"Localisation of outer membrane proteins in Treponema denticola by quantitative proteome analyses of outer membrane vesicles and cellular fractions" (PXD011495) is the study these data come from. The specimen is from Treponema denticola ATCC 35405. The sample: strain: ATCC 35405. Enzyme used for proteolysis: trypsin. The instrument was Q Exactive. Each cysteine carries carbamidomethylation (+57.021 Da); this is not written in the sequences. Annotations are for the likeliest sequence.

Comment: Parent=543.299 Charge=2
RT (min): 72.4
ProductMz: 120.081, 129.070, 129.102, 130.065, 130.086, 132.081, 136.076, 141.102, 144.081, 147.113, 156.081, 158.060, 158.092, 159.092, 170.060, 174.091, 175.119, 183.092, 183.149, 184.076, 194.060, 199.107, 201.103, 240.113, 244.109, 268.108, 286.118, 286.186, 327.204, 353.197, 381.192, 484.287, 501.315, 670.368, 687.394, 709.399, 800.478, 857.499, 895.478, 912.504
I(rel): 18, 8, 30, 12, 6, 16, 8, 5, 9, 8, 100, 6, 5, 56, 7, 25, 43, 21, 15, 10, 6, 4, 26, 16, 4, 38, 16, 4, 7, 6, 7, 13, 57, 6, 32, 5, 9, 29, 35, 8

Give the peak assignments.
y4 = 501.315; immonium W = 159.092; y1 = 175.119; b2-H2O = 268.108; y5 = 687.394; y7 = 857.499; a1 = 201.103; b2 = 286.118; y4-NH3 = 484.287; y6 = 800.478; internal-PTK = 327.204; b3-H2O = 381.192; y5-NH3 = 670.368; y1-NH3 = 158.092; y2-NH3 = 286.186; internal-PT = 199.107

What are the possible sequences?
[+42.0106]-WGIWPTKR (0.90)

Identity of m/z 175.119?
The m/z 175.119 peak is y1, meaning the last residue (R), charge 1+.

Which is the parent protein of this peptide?
Outer membrane protein beta-barrel domain-containing protein (TDE_2508, Q73JV3), residues 239 to 246.

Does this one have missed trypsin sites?
1, C-terminal to K7.

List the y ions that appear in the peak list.
y1, y4, y5, y6 and y7.